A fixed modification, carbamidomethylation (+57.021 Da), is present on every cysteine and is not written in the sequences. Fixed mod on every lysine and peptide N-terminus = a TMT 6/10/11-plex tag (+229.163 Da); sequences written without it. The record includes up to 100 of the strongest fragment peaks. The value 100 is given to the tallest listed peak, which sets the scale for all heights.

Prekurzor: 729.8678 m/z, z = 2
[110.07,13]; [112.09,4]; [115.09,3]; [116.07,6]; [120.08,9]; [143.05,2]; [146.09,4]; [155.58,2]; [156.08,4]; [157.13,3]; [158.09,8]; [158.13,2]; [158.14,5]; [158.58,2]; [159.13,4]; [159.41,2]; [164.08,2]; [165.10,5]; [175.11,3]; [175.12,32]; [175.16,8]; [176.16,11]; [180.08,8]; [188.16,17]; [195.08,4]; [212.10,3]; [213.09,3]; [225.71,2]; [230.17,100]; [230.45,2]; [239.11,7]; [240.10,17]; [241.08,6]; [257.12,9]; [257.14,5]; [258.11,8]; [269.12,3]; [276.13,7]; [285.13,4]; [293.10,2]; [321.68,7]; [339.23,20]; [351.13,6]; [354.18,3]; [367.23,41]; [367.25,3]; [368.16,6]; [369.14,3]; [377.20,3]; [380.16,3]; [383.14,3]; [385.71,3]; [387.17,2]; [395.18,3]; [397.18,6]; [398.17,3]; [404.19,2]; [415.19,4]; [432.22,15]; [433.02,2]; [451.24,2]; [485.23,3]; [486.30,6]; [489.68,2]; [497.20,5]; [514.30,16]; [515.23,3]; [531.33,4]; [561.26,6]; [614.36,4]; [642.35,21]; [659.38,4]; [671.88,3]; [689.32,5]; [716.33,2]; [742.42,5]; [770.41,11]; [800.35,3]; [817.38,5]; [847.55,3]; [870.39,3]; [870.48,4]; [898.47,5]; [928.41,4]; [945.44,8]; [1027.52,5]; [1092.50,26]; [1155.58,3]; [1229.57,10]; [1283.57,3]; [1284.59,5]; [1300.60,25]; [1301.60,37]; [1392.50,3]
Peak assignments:
230.17 tag ion
367.23 b1
175.12 y1
1092.50 y8
642.35 b3
339.23 a1
514.30 b2
432.22 y3
110.07 H immonium
770.41 b4
120.08 F immonium
158.09 y1-NH3
945.44 y7
486.30 a2
561.26 y4
689.32 y5
742.42 a4
898.47 b5
817.38 y6
1027.52 b6
928.41 y7-NH3
870.48 a5
614.36 a3
415.19 y3-NH3
112.09 R-NH3 immonium
385.71 b4(2+)
800.35 y6-NH3
1155.58 b7
377.20 b4-NH3(2+)
404.19 int. FQQ
Likeliest peptide: HFQQQEQER [99%]
PTMs: only the fixed ones
Chemical formula: C59[13C]4H96N19[15N]O20
Matched intensity: 53%
Bond coverage: 8 of 8
Protein's organism: Homo sapiens
Neutral mass: 1457.721 Da
Order not fixed by the main ion series: none

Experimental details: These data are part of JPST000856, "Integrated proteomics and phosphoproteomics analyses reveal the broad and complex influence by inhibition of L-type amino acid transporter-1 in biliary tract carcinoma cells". Source organism: Homo sapiens. Sample details: strain: KKU-213; material: biliary tract cancer cells; extract: whole proteome. Proteins were subjected to digestion with trypsin. MS/MS acquired on Q Exactive.